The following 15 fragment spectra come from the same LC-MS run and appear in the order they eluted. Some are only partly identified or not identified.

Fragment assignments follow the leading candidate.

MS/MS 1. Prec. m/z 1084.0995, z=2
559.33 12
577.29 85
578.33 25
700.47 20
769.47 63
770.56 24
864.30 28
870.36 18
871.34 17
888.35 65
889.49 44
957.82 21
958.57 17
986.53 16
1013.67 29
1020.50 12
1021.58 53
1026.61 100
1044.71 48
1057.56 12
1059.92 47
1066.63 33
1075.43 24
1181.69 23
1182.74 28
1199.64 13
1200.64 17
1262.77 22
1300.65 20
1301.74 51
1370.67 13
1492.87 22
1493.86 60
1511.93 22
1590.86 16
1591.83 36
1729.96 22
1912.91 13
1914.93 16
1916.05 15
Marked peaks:
577.29	y3
888.35	y6
769.47	b3-H3PO4
889.49	y6 M+1
864.30	y12-H3PO4 2+
578.33	y3 M+1
770.56	b3-H3PO4 M+1
1181.69	b7-H3PO4
1262.77	b7-NH3
1492.87	b10-H3PO4
700.47	b2
1300.65	y10
870.36	y6-H2O
1590.86	b10
1057.56	y8-NH3
559.33	y3-H2O
Best candidate: [+229.1629]-IK[+229.1629]S[+79.9663]PESVPVDSNK[+229.1629]
ID confidence: tentative
Alternative assignments: [+229.1629]-IK[+229.1629]SPES[+79.9663]VPVDSNK[+229.1629] (tentative)
Protein's organism: Homo sapiens

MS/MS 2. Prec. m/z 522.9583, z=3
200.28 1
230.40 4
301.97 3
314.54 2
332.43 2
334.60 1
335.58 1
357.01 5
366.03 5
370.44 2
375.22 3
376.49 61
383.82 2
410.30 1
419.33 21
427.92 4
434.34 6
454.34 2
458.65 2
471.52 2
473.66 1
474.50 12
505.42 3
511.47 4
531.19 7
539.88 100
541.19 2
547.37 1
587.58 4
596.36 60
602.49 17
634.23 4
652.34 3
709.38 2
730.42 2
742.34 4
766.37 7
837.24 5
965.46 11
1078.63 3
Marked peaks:
539.88	b9 2+
376.49	y1
596.36	b10 2+
419.33	b7 2+
602.49	y3
474.50	b8-H2O 2+
965.46	b8
766.37	b6
434.34	b8-H3PO4 2+
366.03	y4 2+
634.23	b4-H2O
1078.63	b9
301.97	y3 2+
652.34	b4
709.38	b5
383.82	b6 2+
Best candidate: [+229.1629]-GS[+79.9663]PTGGAQLLK[+229.1629]
ID confidence: firm
Mods: a TMT 6/10/11-plex tag on the N-terminus, phosphorylation on S2 and a TMT 6/10/11-plex tag on K11
Matched intensity: 83%
Protein's organism: Homo sapiens
Order not fixed by the main ion series: G1-T4

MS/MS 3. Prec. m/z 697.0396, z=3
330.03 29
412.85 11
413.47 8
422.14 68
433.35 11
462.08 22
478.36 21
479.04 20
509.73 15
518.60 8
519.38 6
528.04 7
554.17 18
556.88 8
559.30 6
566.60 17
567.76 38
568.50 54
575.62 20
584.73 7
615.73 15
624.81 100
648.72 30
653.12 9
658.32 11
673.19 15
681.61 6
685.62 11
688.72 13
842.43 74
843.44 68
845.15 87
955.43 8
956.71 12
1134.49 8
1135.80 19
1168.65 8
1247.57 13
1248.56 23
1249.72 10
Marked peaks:
624.81	b11 2+
842.43	y6
422.14	y6 2+
567.76	b10 2+
330.03	y4 2+ or a2
478.36	y7 2+
575.62	b11-H3PO4 2+
673.19	b12 2+
1247.57	b11
433.35	y2
658.32	y4
1134.49	b10
955.43	y7
528.04	y8 2+
Best candidate: [+229.1629]-GAPSS[+79.9663]PATGVLPSPQGK[+229.1629]
ID confidence: fair
Alternative assignments: [+229.1629]-GAPS[+79.9663]SPATGVLPSPQGK[+229.1629] (speculative); [+229.1629]-GAPSSPAT[+79.9663]GVLPSPQGK[+229.1629] (speculative)
Protein's organism: Homo sapiens

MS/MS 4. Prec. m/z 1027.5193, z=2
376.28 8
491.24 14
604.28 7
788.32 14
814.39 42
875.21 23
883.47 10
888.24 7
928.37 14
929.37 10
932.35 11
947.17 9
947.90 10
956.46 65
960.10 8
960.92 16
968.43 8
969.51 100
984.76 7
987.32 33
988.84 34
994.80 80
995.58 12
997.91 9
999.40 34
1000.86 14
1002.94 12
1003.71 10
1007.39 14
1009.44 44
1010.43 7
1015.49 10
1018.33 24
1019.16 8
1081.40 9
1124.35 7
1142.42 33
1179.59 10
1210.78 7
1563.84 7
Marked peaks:
814.39	y5
1142.42	b9-H3PO4
1018.33	parent-H2O 2+
875.21	b6
788.32	b5
491.24	b2
883.47	y6-H3PO4
1179.59	y8
1081.40	y8-H3PO4
376.28	y1
984.76	y7-H3PO4
1563.84	y12
604.28	y3
Best candidate: [+229.1629]-TC[+57.0215]PSLSPTS[+79.9663]PLNNK[+229.1629]
ID confidence: good
Alternative assignments: [+229.1629]-TC[+57.0215]PSLSPT[+79.9663]SPLNNK[+229.1629] (speculative)
Mods: a TMT 6/10/11-plex tag on the N-terminus, carbamidomethylation on C2, phosphorylation on S9 and a TMT 6/10/11-plex tag on K14
Matched intensity: 26%
Protein's organism: Homo sapiens
Order not fixed by the main ion series: T1-C2, P3-L5, P7-S9, P10-L11

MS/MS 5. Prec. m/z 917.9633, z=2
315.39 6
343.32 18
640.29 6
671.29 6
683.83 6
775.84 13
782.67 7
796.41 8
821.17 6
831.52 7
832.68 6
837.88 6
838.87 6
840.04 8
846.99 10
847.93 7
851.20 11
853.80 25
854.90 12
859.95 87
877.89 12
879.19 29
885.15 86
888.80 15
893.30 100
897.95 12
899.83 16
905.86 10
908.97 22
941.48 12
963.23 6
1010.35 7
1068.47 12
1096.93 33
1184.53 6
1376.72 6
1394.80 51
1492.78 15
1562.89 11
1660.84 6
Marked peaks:
1394.80	y13-H3PO4
908.97	parent-H2O 2+
343.32	b1
1492.78	y13
941.48	y8
1562.89	b13-H3PO4
796.41	b6-H3PO4
1010.35	y9-H3PO4
640.29	b4
1660.84	b13
315.39	a1
1184.53	y11-H3PO4
Best candidate: [+229.1629]-LPISSS[+79.9663]TSNLHVDR
ID confidence: tentative
Alternative assignments: [+229.1629]-LPISS[+79.9663]STSNLHVDR (speculative)
Protein's organism: Homo sapiens

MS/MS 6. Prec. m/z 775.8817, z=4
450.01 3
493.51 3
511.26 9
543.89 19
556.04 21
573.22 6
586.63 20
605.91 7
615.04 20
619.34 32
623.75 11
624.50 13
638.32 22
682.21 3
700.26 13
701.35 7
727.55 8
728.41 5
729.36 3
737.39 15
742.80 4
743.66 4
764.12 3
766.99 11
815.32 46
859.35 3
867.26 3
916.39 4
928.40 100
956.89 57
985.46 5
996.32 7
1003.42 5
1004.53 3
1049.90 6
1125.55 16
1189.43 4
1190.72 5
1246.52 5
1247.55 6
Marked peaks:
928.40	y17 2+
956.89	y18 2+
815.32	y15 2+
619.34	y17 3+
638.32	y18 3+
586.63	y16 3+ or y17-H3PO4 3+
543.89	y15 3+
1125.55	y10-H3PO4
700.26	y19 3+
623.75	b10 2+
511.26	y14 3+ or y15-H3PO4 3+
573.22	b3
1003.42	b8
1246.52	b10
985.46	b8-H2O
1189.43	b9
859.35	b6
1004.53	b8 M+1
682.21	y5
Best candidate: [+229.1629]-ETIQGTGSWGPEPPGPGIPPAYSS[+79.9663]PRR
ID confidence: fair
Alternative assignments: [+229.1629]-ETIQGTGSWGPEPPGPGIPPAYS[+79.9663]SPRR (speculative); [+229.1629]-ETIQGTGSWGPEPPGPGIPPAY[+79.9663]SSPRR (speculative)
Protein's organism: Homo sapiens

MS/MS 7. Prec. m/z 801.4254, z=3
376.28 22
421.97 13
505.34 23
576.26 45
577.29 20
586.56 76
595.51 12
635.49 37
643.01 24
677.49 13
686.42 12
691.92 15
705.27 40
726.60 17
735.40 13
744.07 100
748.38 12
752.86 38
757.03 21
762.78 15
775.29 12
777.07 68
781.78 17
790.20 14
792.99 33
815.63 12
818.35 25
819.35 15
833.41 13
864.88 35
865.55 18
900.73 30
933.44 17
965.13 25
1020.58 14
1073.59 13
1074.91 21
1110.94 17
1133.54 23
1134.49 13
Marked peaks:
744.07	b10-H3PO4 2+
586.56	b7-H3PO4 2+
576.26	y3
705.27	y4
635.49	b7 2+
864.88	b12-H3PO4 2+
792.99	b10 2+
900.73	b13-H3PO4 2+
818.35	y5
965.13	b14-H3PO4 2+
643.01	b8-H3PO4 2+
1133.54	y8
505.34	y2
376.28	y1
577.29	y3 M+1
933.44	y6
691.92	b8 2+
819.35	y5 M+1
1020.58	y7
1134.49	y8 M+1
421.97	b4-H3PO4 2+
735.40	b9 2+
686.42	b9-H3PO4 2+
815.63	y12 2+
Best candidate: [+229.1629]-EK[+229.1629]GS[+79.9663]TLDLSDLEAEK[+229.1629]
ID confidence: fair
Alternative assignments: [+229.1629]-EK[+229.1629]GST[+79.9663]LDLSDLEAEK[+229.1629] (speculative)
Protein's organism: Homo sapiens

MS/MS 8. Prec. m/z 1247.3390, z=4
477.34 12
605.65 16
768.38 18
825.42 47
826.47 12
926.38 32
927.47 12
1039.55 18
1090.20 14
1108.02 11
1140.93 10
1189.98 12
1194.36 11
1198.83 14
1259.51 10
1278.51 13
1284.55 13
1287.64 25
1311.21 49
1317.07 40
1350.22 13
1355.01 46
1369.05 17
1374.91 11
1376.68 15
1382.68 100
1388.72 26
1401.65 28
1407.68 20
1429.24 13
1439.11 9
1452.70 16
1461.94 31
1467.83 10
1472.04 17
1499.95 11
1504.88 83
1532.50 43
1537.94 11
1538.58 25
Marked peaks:
825.42	y5
926.38	y6
1039.55	y7
768.38	y4
1452.70	y11
927.47	y6 M+1
826.47	y5 M+1
477.34	y2
1537.94	b33 3+
1374.91	b6
1259.51	y19 2+ or b25 3+
Best candidate: [+229.1629]-K[+229.1629]K[+229.1629]GELMENDQDAMEYS[+79.9663]S[+79.9663]EEEEVDLQTALTGYQTK[+229.1629]
ID confidence: speculative
Alternative assignments: [+229.1629]-K[+229.1629]K[+229.1629]GELMENDQDAMEYSS[+79.9663]EEEEVDLQT[+79.9663]ALTGYQTK[+229.1629] (speculative); [+229.1629]-K[+229.1629]K[+229.1629]GELMENDQDAMEYS[+79.9663]SEEEEVDLQT[+79.9663]ALTGYQTK[+229.1629] (speculative); [+229.1629]-K[+229.1629]K[+229.1629]GELMENDQDAMEY[+79.9663]SS[+79.9663]EEEEVDLQTALTGYQTK[+229.1629] (speculative)

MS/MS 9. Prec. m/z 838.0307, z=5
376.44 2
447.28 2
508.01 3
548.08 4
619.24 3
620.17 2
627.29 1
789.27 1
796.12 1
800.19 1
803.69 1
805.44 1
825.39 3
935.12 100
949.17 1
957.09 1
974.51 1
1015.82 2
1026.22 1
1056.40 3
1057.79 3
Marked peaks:
508.01	y7 2+
Best candidate: [+229.1629]-LVS[+79.9663]PPASAAASSPSSSPSPQPVSELDLSSEPQQLTAK[+229.1629]
ID confidence: speculative
Alternative assignments: [+229.1629]-LVSPPASAAASSPSSS[+79.9663]PSPQPVSELDLSSEPQQLTAK[+229.1629] (speculative); [+229.1629]-LVSPPASAAASSPSSSPS[+79.9663]PQPVSELDLSSEPQQLTAK[+229.1629] (speculative); [+229.1629]-LVSPPASAAASS[+79.9663]PSSSPSPQPVSELDLSSEPQQLTAK[+229.1629] (speculative)

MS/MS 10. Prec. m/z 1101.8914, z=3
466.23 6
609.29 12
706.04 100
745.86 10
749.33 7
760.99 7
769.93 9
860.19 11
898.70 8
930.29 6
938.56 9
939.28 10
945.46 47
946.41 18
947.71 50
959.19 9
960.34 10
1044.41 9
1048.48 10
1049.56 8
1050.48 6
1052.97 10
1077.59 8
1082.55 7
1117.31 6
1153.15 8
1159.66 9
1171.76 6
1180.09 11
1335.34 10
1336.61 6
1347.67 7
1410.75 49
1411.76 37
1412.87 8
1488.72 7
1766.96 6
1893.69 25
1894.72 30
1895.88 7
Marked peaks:
706.04	y11 2+
947.71	b16 2+
1410.75	y11
945.46	y6
1411.76	y11 M+1
1894.72	b16 M+1
1893.69	b16
946.41	y6 M+1
860.19	b6-H2O
1180.09	b21 2+
1048.48	b8
938.56	b16-H2O 2+
959.19	b7-H2O
769.93	y12 2+
1159.66	y8
1044.41	y7
898.70	b16-H3PO4 2+
749.33	y4
1117.31	b9-H2O
Best candidate: [+229.1629]-VPT[+79.9663]PSSVASAETNSQQPGPDVPVLEMK[+229.1629]
ID confidence: tentative
Alternative assignments: [+229.1629]-VPTPS[+79.9663]SVASAETNSQQPGPDVPVLEMK[+229.1629] (speculative); [+229.1629]-VPTPSS[+79.9663]VASAETNSQQPGPDVPVLEMK[+229.1629] (speculative)
Protein's organism: Homo sapiens

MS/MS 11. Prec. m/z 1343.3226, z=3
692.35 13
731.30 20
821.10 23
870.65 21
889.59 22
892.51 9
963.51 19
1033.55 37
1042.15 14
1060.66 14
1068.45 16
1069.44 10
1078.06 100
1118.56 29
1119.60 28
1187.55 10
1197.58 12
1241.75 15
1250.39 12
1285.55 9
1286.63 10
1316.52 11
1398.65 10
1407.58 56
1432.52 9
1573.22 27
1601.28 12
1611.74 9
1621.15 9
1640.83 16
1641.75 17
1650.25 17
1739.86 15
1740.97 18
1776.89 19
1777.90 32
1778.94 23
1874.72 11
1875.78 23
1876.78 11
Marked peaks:
1407.58	y25-H2O 2+ or y25-NH3 2+
1777.90	y14
1118.56	y9
1778.94	y14 M+1
821.10	b13 2+
889.59	y14 2+
870.65	b14 2+
731.30	b5
1776.89	y15-H3PO4
1740.97	b14 M+1
1641.75	b13 M+1
1068.45	b8
1640.83	b13
1739.86	b14
1042.15	b18 2+
692.35	y5
1250.39	b22 2+
1197.58	b9
1874.72	y15
1316.52	y23 2+
1069.44	b8 M+1
1398.65	y11
1187.55	y10-H3PO4
1285.55	y10
892.51	y7
Best candidate: [+229.1629]-GISEDSHLESLQDVGQSAAPTFMIS[+79.9663]PETVTGTGK[+229.1629]
ID confidence: good
Mods: a TMT 6/10/11-plex tag on the N-terminus, phosphorylation on S25 and a TMT 6/10/11-plex tag on K34
Matched intensity: 57%
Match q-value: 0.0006
Protein's organism: Homo sapiens
Order not fixed by the main ion series: G1-D5, S6-L8, S10-L11, Q12-D13, G15-A18, T21-F22, P26-E27, T28-V29, T30-K34

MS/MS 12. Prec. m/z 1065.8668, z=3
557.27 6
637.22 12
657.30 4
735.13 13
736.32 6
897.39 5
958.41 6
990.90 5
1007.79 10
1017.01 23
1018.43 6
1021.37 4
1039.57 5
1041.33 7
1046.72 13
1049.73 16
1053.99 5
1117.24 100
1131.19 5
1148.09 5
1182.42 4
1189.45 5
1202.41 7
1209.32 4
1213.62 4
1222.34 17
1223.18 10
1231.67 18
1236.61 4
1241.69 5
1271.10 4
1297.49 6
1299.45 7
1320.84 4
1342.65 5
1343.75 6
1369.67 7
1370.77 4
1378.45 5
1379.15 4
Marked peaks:
1222.34	b21-H2O 2+ or y23-H3PO4 2+
735.13	y6
637.22	y6-H3PO4
557.27	b3
1131.19	b19 2+
897.39	b6
1342.65	y13-H3PO4
1320.84	y25-H3PO4 2+
1236.61	b9-H2O
Best candidate: [+229.1629]-IDVPQDLEDDLTATPLSHATVPQS[+79.9663]PAR
ID confidence: good
Mods: a TMT 6/10/11-plex tag on the N-terminus and phosphorylation on S24
Matched intensity: 19%
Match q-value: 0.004
Protein's organism: Homo sapiens
Order not fixed by the main ion series: I1-V3, P4-D6, L7-A19, T20-V21, P22-R27

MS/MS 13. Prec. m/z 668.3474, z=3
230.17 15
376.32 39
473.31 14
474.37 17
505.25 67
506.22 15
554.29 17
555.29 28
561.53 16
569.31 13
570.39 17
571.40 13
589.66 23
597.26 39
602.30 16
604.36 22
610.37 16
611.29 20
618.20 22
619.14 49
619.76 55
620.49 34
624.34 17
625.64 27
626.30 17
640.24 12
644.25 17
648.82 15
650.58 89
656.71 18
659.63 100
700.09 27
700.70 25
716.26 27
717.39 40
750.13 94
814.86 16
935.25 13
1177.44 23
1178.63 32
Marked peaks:
750.13	b10 2+
505.25	y2
619.14	b8 2+
717.39	b4-H2O
376.32	y1
700.70	b9 2+ or b10-H3PO4 2+
604.36	y3
814.86	b11 2+
561.53	b7 2+
506.22	y2 M+1
Best candidate: [+229.1629]-IS[+79.9663]PQTVWDYVEK[+229.1629]
ID confidence: tentative
Alternative assignments: [+229.1629]-ISPQT[+79.9663]VWDYVEK[+229.1629] (speculative)
Protein's organism: Homo sapiens

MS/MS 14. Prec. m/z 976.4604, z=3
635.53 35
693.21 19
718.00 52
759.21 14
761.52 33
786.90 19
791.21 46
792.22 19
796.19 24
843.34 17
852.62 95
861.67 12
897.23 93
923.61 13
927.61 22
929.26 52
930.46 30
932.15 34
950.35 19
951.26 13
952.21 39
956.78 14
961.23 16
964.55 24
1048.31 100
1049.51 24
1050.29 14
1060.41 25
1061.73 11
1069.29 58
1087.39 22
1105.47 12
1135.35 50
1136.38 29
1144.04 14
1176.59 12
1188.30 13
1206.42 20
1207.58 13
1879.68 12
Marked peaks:
1048.31	y9
852.62	b15-H2O 2+
897.23	b16 2+
1069.29	b19 2+
718.00	b12 2+
929.26	b7
1135.35	y10
791.21	y7
761.52	b13 2+
1136.38	y10 M+1
1060.41	b19-H2O 2+ or b19-NH3 2+
1087.39	b9
1206.42	y11
792.22	y7 M+1
950.35	y9-H3PO4
693.21	y7-H3PO4
956.78	y18 2+
759.21	b5
1207.58	y11 M+1
1188.30	y11-H2O
951.26	y8
861.67	b15 2+
Best candidate: [+229.1629]-DGDELGISASLFSSLASPC[+57.0215]PGS[+79.9663]PTPR
ID confidence: tentative
Alternative assignments: [+229.1629]-DGDELGISASLFSSLASPC[+57.0215]PGSPT[+79.9663]PR (speculative)
Protein's organism: Homo sapiens

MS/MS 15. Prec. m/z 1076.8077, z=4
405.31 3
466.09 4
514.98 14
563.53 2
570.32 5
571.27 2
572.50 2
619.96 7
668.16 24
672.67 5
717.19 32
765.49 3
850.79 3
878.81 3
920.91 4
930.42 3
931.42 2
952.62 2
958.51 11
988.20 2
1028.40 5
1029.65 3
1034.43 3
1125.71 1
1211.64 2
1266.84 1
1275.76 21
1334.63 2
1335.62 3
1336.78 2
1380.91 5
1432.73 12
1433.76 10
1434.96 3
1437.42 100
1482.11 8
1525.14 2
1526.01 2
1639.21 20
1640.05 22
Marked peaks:
717.19	y14 2+
668.16	y14-H3PO4 2+ or y13 2+
1639.21	b30 2+
514.98	y10 2+
1432.73	y14 or y28 2+
958.51	y20-H3PO4 2+
1028.40	y10
570.32	y6
1335.62	y13
930.42	y10-H3PO4
572.50	b9 2+
1336.78	y13 M+1
1334.63	y14-H3PO4
Best candidate: [+229.1629]-LEVSVDGLTLSPDPEERPGAEGAPLLPPPLPPPS[+79.9663]PPGSGR
ID confidence: good
Mods: a TMT 6/10/11-plex tag on the N-terminus and phosphorylation on S34
Matched intensity: 37%
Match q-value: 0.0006
Protein's organism: Homo sapiens
Order not fixed by the main ion series: L1-T9, L10-L26, P28-L30, P31-S34, P35-R40

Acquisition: Derived from Homo sapiens. Digestion was done with trypsin. Which instrument and fragmentation? Orbitrap Fusion Lumos and CID. Low-resolution MS/MS; allow 0.5 m/z on fragment masses.